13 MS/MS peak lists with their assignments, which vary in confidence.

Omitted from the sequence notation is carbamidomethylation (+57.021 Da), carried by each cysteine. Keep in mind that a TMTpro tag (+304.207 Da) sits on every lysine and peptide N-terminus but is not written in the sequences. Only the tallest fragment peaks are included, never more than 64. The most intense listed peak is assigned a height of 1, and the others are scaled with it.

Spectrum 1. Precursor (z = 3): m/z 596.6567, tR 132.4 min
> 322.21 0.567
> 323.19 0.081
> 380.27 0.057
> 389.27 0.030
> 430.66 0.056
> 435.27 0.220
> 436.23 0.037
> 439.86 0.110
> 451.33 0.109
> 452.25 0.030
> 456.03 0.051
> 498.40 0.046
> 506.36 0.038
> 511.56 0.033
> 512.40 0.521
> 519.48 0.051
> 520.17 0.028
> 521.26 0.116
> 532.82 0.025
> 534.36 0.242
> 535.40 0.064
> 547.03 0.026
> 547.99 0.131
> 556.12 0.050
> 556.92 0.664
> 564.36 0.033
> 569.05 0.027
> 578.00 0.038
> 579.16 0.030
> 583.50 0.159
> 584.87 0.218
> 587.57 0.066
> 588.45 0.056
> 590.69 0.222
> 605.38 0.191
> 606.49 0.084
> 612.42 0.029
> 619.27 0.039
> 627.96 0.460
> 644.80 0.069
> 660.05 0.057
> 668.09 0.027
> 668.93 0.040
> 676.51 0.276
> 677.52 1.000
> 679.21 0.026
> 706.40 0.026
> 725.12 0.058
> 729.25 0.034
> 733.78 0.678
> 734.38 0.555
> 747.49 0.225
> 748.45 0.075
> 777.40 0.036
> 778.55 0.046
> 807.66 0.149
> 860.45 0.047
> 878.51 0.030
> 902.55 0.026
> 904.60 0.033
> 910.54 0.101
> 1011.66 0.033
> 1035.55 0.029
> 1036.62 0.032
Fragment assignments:
| m/z | ion |
|---|---|
| 322.21 | y2 +FR |
| 435.27 | y3 +L |
| 534.36 | y4 +V |
| 676.51 | y6 +AA |
| 747.49 | y7 +A |
| 910.54 | y8 +Y |
| 1011.66 | y9 +T |
| 506.36 | y9++ |
| 706.40 | b4 |
| 777.40 | b5 +A |
| 878.51 | b6 +T |
| 439.86 | b6++ |
| 521.26 | b7++ +Y |
| 556.92 | b8++ +A |
| 627.96 | b10++ +AA |
| 677.52 | b11++ +V |
| 733.78 | b12++ +L |
| 807.66 | b13++ +F |
| 860.45 | b6-H2O |
| 512.40 | b7-H2O++ |
| 547.99 | b8-H2O++ |
| 583.50 | b9-H2O++ or y11-H2O++ |
| 605.38 | y5 or b3 |
| 590.69 | precursor-H2O+++ |
| 436.23 | y3 isotope |
| 535.40 | y4 isotope |
| 748.45 | y7 isotope |
Call: NEGTATYAAAVLFR, probability 0.99
Molecular formula: C74[13C]7H127N19[15N]2O24; Error: -3.1 ppm

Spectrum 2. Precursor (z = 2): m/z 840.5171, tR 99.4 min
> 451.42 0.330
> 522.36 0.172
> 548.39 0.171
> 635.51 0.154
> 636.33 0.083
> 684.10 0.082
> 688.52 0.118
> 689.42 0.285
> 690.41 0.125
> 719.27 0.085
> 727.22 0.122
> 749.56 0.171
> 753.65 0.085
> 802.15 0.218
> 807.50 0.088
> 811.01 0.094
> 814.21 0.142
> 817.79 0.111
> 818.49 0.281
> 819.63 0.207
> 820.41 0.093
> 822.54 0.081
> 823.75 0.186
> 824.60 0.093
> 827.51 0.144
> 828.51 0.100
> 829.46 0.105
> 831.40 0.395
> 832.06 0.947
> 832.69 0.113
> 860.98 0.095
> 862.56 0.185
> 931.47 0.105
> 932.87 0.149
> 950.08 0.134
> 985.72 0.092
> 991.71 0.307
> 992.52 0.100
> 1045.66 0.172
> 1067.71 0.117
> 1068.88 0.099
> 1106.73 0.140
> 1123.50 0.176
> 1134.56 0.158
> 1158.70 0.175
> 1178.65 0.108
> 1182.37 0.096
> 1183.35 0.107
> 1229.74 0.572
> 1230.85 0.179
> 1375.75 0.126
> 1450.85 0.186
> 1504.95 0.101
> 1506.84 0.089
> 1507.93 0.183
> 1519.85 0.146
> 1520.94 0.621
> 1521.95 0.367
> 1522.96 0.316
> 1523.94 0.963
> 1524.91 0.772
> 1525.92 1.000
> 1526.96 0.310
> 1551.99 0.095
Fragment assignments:
| m/z | ion |
|---|---|
| 451.42 | y1 +K |
| 522.36 | y2 +A |
| 635.51 | y3 +L |
| 749.56 | y4 +N |
| 862.56 | y5 +I |
| 991.71 | y6 +E |
| 1106.73 | y7 +D |
| 689.42 | b3 +LRD |
| 818.49 | b4 +E |
| 931.47 | b5 +I |
| 1045.66 | b6 +N |
| 1158.70 | b7 +L |
| 1229.74 | b8 +A |
| 831.40 | precursor-H2O++ |
| 636.33 | y3 isotope |
| 690.41 | b3 isotope |
| 992.52 | y6 isotope |
| 1230.85 | b8 isotope |
Call: LRDEINLAK, probability 0.99
Molecular formula: C62[13C]14H132N16[15N]4O21; Error: -1.8 ppm

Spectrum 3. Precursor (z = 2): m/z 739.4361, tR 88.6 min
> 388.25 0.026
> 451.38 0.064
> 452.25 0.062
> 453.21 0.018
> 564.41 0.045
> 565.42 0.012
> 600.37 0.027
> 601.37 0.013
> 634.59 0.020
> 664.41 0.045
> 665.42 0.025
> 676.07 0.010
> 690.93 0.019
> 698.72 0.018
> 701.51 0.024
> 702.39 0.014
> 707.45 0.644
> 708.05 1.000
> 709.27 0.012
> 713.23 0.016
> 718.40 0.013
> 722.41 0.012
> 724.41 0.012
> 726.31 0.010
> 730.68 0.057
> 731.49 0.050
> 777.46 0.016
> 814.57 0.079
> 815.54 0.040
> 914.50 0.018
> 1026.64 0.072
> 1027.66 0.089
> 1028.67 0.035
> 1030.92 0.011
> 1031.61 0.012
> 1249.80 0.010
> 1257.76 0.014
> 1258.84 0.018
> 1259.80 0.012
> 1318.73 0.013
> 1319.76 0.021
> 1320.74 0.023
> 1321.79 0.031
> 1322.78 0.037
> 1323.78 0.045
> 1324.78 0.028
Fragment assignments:
| m/z | ion |
|---|---|
| 451.38 | y1 +K |
| 564.41 | y2 +L |
| 701.51 | y3 +H |
| 814.57 | y4 +L |
| 1026.64 | y6 +PD |
| 452.25 | b1 +M(ox) |
| 664.41 | b3 +PD |
| 777.46 | b4 +L |
| 914.50 | b5 +H |
| 1027.66 | b6 +L |
| 730.68 | precursor-H2O++ |
| 453.21 | b1 isotope |
| 565.42 | y2 isotope |
| 665.42 | b3 isotope |
| 702.39 | y3 isotope |
| 815.54 | y4 isotope |
| 1028.67 | b6 isotope |
Call: M(ox)PDLHLK, probability 0.90
Molecular formula: C54[13C]14H114N12[15N]4O17S; Error: -2.9 ppm

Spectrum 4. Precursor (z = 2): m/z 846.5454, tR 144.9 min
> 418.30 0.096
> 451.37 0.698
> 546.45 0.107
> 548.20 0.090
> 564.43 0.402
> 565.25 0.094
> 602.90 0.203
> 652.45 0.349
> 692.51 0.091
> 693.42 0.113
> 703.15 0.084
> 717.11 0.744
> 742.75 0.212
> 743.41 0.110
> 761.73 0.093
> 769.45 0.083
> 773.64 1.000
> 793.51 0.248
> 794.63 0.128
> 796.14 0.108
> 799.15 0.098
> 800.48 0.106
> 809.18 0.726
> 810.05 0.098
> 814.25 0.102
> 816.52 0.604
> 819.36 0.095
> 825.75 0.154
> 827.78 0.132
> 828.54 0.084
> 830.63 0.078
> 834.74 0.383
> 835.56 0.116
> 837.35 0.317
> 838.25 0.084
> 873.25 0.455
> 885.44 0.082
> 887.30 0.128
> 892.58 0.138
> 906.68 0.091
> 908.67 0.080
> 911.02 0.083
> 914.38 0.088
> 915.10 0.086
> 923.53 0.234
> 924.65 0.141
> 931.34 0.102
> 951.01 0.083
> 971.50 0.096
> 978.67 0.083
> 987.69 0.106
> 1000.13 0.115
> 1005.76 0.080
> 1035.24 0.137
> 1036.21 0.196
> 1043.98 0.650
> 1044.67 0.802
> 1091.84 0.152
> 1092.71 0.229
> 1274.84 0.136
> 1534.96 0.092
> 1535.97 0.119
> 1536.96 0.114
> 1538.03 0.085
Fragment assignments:
| m/z | ion |
|---|---|
| 451.37 | y1 +K |
| 693.42 | y3 +LE |
| 892.58 | y5 +AQ |
| 1005.76 | y6 +L |
| 1274.84 | y9 +VGL |
| 418.30 | b1 +I |
| 800.48 | b5 |
| 987.69 | y6-H2O |
| 546.45 | a3 |
| 837.35 | precursor-H2O++ |
Call: IVGLLAQLEK, probability 0.90
Molecular formula: C66[13C]14H140N14[15N]4O20; Error: -4.7 ppm

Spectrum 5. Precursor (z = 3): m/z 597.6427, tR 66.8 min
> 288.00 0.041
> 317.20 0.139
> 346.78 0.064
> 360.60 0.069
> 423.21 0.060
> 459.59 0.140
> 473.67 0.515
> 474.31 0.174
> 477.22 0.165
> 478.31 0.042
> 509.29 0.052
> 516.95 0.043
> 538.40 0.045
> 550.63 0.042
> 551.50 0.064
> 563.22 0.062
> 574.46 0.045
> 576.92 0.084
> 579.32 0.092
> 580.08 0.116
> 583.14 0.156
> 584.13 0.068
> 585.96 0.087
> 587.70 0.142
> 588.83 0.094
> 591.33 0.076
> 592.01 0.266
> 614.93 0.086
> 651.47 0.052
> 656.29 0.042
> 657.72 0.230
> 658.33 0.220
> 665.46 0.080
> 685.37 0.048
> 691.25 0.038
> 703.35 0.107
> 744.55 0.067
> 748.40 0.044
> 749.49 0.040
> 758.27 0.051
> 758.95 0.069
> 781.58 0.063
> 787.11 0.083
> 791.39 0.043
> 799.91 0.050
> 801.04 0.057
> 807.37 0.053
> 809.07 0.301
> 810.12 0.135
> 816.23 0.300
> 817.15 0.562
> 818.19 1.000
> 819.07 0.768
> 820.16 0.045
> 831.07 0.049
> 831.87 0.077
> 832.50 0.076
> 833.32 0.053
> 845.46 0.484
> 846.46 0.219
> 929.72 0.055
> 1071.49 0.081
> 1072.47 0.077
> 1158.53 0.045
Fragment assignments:
| m/z | ion |
|---|---|
| 563.22 | y4 |
| 691.25 | y5 +Q |
| 748.40 | y6 +G |
| 845.46 | y7 +P |
| 423.21 | y7++ |
| 1071.49 | y9 +PE |
| 1158.53 | y10 +S |
| 580.08 | y10++ |
| 657.72 | y11++ +R |
| 477.22 | b2 +GD |
| 317.20 | b3++ +R |
| 817.15 | b5 +SP |
| 473.67 | b6++ +E |
| 614.93 | b9++ +PGQ |
| 665.46 | b10++ +T |
| 758.27 | b11++ +W |
| 809.07 | b12++ +T |
| 703.35 | b4-NH3 |
| 592.01 | precursor-H2O+++ |
| 478.31 | b2 isotope |
| 846.46 | y7 isotope |
Call: GDRSPEPGQTWTR, probability 0.99
Molecular formula: C70[13C]7H120N22[15N]2O25; Error: +1.7 ppm

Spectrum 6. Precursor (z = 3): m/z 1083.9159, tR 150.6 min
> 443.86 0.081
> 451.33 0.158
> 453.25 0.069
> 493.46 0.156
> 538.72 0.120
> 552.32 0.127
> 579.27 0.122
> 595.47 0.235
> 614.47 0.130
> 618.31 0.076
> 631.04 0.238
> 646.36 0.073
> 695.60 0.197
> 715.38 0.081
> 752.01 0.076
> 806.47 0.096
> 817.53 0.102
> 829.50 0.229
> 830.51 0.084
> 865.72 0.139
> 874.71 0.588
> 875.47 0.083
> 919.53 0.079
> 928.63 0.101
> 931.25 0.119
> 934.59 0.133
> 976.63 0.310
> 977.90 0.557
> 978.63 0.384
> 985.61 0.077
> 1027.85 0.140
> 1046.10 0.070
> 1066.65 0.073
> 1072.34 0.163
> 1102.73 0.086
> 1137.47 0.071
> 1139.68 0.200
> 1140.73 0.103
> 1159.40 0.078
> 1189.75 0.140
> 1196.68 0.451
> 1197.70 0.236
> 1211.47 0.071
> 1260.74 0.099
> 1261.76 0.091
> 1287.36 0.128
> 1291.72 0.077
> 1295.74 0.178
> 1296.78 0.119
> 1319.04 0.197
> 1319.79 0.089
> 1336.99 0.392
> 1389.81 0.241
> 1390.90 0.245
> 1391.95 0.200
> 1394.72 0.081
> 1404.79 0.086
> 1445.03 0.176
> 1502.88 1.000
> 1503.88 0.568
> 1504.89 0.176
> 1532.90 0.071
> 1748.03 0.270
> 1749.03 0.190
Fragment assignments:
| m/z | ion |
|---|---|
| 451.33 | y1 +K |
| 614.47 | y2 +Y |
| 715.38 | y3 +T |
| 829.50 | y4 +N |
| 976.63 | y5 +F |
| 1139.68 | y6 +Y |
| 1196.68 | y7 +G |
| 1295.74 | y8 +V |
| 1394.72 | y9 +V |
| 1748.03 | y12 +PQQ |
| 874.71 | y12++ |
| 931.25 | y13++ +I |
| 618.31 | b3 +EAL |
| 817.53 | b5 +AQ |
| 1189.75 | b8 +CVL |
| 595.47 | b8++ |
| 1260.74 | b9 +A |
| 631.04 | b9++ |
| 1389.81 | b10 +E |
| 695.60 | b10++ |
| 1502.88 | b11 +I |
| 752.01 | b11++ |
| 928.63 | b14++ +PQQ |
| 977.90 | b15++ +V |
| 1027.85 | b16++ +V |
| 1211.47 | b19++ +GYF |
| 1319.04 | b21++ +NT |
| 865.72 | y12-H2O++ |
| 919.53 | b14-H2O++ |
| 830.51 | y4 isotope |
| 1140.73 | y6 isotope |
| 1197.70 | y7 isotope |
| 1261.76 | b9 isotope |
| 1296.78 | y8 isotope |
| 1390.90 | b10 isotope |
| 1503.88 | b11 isotope |
| 1749.03 | y12 isotope |
Call: EALAQCVLAEIPQQVVGYFNTYK, probability 0.99
Molecular formula: C136[13C]14H235N31[15N]4O42S; Error: -4.4 ppm

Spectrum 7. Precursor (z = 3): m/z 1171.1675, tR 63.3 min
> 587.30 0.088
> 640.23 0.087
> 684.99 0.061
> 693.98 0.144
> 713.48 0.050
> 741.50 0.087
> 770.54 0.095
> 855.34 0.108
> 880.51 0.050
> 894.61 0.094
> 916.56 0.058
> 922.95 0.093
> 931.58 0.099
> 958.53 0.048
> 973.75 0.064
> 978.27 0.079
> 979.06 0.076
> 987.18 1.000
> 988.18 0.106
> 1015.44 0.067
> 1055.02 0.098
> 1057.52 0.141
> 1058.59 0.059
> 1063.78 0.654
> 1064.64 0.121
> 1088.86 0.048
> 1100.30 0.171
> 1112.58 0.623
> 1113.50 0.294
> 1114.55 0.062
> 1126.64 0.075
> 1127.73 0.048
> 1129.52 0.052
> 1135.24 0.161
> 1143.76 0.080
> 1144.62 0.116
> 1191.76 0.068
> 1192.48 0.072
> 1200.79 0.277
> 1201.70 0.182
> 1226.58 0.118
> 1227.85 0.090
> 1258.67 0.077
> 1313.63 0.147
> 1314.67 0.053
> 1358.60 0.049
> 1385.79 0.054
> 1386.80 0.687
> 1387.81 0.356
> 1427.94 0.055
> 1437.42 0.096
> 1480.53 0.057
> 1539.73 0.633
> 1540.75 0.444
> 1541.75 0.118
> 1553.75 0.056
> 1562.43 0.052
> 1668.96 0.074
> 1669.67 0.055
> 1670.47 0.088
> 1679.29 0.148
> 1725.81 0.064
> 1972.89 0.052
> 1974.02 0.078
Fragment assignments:
| m/z | ion |
|---|---|
| 640.23 | y5 |
| 855.34 | y7 +SQ |
| 1112.58 | y9 +PC |
| 1226.58 | y10 +N |
| 1313.63 | y11 +S |
| 1539.73 | y13 +PE |
| 1063.78 | y19++ |
| 1227.85 | y23++ |
| 741.50 | b5 |
| 958.53 | b7 +GC |
| 1057.52 | b8 +V |
| 1144.62 | b9 +S |
| 1258.67 | b11 +GG |
| 1386.80 | b12 +Q |
| 693.98 | b12++ |
| 894.61 | b16++ |
| 922.95 | b17++ +G |
| 1972.89 | b18 +Q |
| 987.18 | b18++ |
| 1100.30 | b20++ +PE |
| 1143.76 | b21++ +S |
| 1200.79 | b22++ +N |
| 587.30 | b4-NH3 |
| 1126.64 | b9-H2O |
| 1553.75 | b14-NH3 |
| 1191.76 | b22-H2O++ |
| 713.48 | a5 |
| 770.54 | a6 or y13++ |
| 1058.59 | b8 isotope |
| 1113.50 | y9 isotope |
| 1314.67 | y11 isotope |
| 1387.81 | b12 isotope |
| 1540.75 | y13 isotope |
| 1974.02 | b18 isotope |
Call: GGQGHGCVSGGQPSGCGQPESNPCSQSYSQR, probability 0.99
Molecular formula: C132[13C]7H216N46[15N]2O53S3; Error: -6.1 ppm

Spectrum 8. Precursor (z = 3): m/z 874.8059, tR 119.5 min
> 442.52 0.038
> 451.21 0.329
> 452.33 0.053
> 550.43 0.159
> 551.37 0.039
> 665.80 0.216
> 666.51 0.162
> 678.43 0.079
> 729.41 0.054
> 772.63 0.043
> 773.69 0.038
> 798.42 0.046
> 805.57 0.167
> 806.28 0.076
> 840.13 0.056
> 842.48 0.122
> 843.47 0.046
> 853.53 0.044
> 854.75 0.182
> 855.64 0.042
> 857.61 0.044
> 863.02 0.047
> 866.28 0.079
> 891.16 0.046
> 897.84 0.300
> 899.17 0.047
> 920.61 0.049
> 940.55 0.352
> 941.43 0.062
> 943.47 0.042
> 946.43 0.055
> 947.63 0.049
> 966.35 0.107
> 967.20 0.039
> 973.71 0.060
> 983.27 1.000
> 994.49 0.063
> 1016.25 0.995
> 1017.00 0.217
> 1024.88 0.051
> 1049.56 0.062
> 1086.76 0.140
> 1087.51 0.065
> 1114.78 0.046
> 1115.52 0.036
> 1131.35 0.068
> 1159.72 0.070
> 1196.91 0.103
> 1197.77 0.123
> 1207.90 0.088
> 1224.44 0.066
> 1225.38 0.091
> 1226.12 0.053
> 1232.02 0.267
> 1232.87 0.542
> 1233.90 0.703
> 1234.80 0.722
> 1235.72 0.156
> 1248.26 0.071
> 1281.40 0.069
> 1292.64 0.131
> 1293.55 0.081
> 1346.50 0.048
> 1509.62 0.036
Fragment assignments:
| m/z | ion |
|---|---|
| 451.21 | y1 +K |
| 442.52 | y2++ +K |
| 1114.78 | y4 +CA |
| 665.80 | y6++ +SE |
| 891.16 | y10++ |
| 1049.56 | y13++ +GFI |
| 1131.35 | y14++ +Y |
| 729.41 | b4 |
| 842.48 | b5 +I |
| 943.47 | b6 +T |
| 1292.64 | b9 +FSD |
| 1086.76 | b14++ |
| 452.33 | y1 isotope |
| 843.47 | b5 isotope |
| 1293.55 | b9 isotope |
Call: GYGFITFSDSECAKK, probability 0.90
Molecular formula: C100[13C]21H187N21[15N]6O34S; Error: -0.9 ppm

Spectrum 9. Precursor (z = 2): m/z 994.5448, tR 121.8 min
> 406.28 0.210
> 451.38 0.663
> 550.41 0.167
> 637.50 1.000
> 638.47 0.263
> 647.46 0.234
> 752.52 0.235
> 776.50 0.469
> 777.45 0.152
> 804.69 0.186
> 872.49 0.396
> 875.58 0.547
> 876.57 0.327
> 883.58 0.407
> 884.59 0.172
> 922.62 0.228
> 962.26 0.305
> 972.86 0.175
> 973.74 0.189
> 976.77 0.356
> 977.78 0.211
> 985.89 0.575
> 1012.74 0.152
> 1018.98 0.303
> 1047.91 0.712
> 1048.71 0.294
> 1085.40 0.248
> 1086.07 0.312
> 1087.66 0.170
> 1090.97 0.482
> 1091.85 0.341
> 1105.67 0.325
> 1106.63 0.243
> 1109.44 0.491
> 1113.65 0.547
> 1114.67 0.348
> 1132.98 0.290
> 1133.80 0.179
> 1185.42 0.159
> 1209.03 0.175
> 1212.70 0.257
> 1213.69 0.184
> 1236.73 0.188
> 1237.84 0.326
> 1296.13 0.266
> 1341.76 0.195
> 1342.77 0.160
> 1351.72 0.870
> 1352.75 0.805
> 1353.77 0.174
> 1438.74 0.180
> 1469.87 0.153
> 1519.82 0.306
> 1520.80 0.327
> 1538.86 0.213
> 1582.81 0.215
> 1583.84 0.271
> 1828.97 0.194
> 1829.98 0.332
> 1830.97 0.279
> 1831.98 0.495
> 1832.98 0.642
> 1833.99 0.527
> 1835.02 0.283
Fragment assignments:
| m/z | ion |
|---|---|
| 451.38 | y1 +K |
| 550.41 | y2 +V |
| 637.50 | y3 +S |
| 752.52 | y4 +D |
| 883.58 | y5 +M |
| 1012.74 | y6 +E |
| 1113.65 | y7 +T |
| 1212.70 | y8 +V |
| 1341.76 | y9 +E |
| 1469.87 | y10 +Q |
| 1582.81 | y11 +L |
| 406.28 | b1 +T |
| 647.46 | b3 +LQ |
| 776.50 | b4 +E |
| 875.58 | b5 +V |
| 1105.67 | b7 +TE |
| 1236.73 | b8 +M |
| 1351.72 | b9 +D |
| 1438.74 | b10 +S |
| 1087.66 | b7-H2O |
| 1519.82 | b11-H2O |
| 1520.80 | b11-NH3 |
| 985.89 | precursor-H2O++ |
| 638.47 | y3 isotope |
| 777.45 | b4 isotope |
| 876.57 | b5 isotope |
| 884.59 | y5 isotope |
| 1106.63 | b7 isotope |
| 1114.67 | y7 isotope |
| 1213.69 | y8 isotope |
| 1342.77 | y9 isotope |
| 1352.75 | b9 isotope |
Call: TLQEVTEMDSVK, probability 0.99
Molecular formula: C73[13C]14H148N16[15N]4O29S; Error: -2.1 ppm

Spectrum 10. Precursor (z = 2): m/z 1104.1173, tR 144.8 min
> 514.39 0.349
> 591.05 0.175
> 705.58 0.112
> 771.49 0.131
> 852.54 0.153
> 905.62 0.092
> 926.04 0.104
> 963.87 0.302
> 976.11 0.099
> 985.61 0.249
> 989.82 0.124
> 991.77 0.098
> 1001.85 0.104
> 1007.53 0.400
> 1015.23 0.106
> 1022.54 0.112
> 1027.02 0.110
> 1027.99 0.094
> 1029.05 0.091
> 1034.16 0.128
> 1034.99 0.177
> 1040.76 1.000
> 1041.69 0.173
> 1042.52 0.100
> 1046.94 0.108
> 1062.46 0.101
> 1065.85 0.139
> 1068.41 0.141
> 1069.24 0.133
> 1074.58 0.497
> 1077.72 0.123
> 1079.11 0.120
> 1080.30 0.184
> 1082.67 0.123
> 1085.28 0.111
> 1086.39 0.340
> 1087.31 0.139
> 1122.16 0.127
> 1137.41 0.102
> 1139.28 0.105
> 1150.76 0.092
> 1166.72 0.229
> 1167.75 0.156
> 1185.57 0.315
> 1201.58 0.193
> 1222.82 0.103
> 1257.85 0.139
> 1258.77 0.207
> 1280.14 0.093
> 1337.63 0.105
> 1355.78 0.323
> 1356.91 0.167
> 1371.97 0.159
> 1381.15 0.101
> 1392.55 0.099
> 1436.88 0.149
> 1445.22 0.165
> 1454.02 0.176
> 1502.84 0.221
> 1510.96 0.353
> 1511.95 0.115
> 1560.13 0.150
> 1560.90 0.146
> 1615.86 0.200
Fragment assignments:
| m/z | ion |
|---|---|
| 985.61 | y9 |
| 1086.39 | y10 +T |
| 1185.57 | y11 +V |
| 1355.78 | y13 +GL |
| 1502.84 | y14 +F |
| 1615.86 | y15 +L |
| 705.58 | b4 |
| 852.54 | b5 +F |
| 1022.54 | b7 +GL |
| 1222.82 | b9 +VT |
| 1087.31 | y10 isotope |
| 1356.91 | y13 isotope |
Call: TSVLFGLVTGTENQLAPR, probability 0.90
Molecular formula: C92[13C]7H164N24[15N]2O30; Error: -3.7 ppm

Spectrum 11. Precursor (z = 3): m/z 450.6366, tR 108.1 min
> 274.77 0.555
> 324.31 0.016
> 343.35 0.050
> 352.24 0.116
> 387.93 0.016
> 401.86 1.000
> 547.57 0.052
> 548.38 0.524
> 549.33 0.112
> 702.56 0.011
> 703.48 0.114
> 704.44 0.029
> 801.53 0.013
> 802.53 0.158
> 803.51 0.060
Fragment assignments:
| m/z | ion |
|---|---|
| 548.38 | y2 +PK |
| 274.77 | y2++ |
| 703.48 | b4 |
| 352.24 | b4++ |
| 802.53 | b5 +V |
| 401.86 | b5++ |
| 343.35 | b4-H2O++ |
| 549.33 | y2 isotope |
| 704.44 | b4 isotope |
| 803.51 | b5 isotope |
Call: IITAVPK, probability 0.90
Molecular formula: C51[13C]14H114N10[15N]4O15; Error: -4.4 ppm

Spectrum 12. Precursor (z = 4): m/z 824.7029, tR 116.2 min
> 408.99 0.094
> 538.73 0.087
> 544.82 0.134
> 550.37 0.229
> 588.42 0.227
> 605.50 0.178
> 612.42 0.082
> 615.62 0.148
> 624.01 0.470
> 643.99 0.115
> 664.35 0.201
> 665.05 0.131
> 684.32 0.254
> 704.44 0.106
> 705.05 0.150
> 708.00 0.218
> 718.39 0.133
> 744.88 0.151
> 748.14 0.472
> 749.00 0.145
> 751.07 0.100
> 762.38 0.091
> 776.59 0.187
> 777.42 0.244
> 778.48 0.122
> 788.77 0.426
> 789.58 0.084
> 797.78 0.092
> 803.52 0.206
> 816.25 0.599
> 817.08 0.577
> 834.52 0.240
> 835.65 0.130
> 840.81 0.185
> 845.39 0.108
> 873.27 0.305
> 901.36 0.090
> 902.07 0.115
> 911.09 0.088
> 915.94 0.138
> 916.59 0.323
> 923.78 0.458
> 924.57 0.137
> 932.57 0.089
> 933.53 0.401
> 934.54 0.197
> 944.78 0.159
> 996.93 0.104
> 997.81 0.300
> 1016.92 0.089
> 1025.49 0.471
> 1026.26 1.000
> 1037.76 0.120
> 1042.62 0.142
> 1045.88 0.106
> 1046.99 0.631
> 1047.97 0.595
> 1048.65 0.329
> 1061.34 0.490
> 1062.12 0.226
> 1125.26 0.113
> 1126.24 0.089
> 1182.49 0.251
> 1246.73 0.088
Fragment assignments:
| m/z | ion |
|---|---|
| 762.38 | y4 |
| 612.42 | y8++ |
| 704.44 | y10++ +AI |
| 748.14 | y11++ +S |
| 873.27 | y13++ +LH |
| 923.78 | y14++ +T |
| 1025.49 | y16++ +GF |
| 1061.34 | y17++ +A |
| 1125.26 | y18++ +Q |
| 1182.49 | y19++ +N |
| 788.77 | y19+++ |
| 840.81 | y21+++ +GV |
| 664.35 | b4 |
| 777.42 | b5 +L |
| 834.52 | b6 +G |
| 933.53 | b7 +V |
| 1246.73 | b10 +NQA |
| 624.01 | b10++ |
| 776.59 | b13++ +GFT |
| 1042.62 | y7-H2O |
| 550.37 | y2 or b3 |
| 778.48 | b5 isotope |
| 835.65 | b6 isotope |
| 934.54 | b7 isotope |
Call: GSTNLGVNQAGFTLHSAIYAARPDVK, probability 0.99
Molecular formula: C134[13C]14H237N37[15N]4O43; Error: -4.4 ppm

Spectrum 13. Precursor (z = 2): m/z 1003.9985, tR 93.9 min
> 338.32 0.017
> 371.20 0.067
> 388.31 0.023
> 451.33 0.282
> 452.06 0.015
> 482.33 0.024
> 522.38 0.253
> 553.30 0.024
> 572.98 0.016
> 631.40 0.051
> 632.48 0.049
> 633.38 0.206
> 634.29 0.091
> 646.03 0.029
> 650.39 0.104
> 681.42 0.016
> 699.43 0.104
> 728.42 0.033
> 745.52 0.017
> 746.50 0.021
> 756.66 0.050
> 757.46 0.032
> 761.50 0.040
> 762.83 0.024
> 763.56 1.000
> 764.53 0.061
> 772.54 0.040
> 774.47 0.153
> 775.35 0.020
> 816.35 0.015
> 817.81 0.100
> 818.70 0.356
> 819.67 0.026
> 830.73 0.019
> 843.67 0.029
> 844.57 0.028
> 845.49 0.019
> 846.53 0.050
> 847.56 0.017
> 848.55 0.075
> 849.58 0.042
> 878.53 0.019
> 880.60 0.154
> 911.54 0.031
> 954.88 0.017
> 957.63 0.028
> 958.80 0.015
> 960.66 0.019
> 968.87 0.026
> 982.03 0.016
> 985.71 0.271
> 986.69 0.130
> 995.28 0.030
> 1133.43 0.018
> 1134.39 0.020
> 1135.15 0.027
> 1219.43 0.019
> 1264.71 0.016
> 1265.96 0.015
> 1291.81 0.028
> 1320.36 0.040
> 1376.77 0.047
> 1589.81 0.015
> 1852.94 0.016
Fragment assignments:
| m/z | ion |
|---|---|
| 631.40 | y5 |
| 746.50 | y6 +D |
| 1376.77 | b9 |
| 728.42 | y6-H2O |
Call: IELQACNQDTPEER, probability 0.75; else M(ox)ASCSFTRDQATRR, probability 0.10

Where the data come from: Biological source: Homo sapiens. Sample details: strain: HEK293A; material: cells; extract: streptavidin pulldown of biotinylated proteins; multiplexed conditions: Galphaq(Q209L)-TurboID, Galphaq(wild type)-TurboID, TurboID-CaaX control. Enzyme: trypsin. The fragmentation method was CID, and the measurements were made on Orbitrap Fusion. Low-resolution MS/MS; allow 0.5 m/z on fragment masses.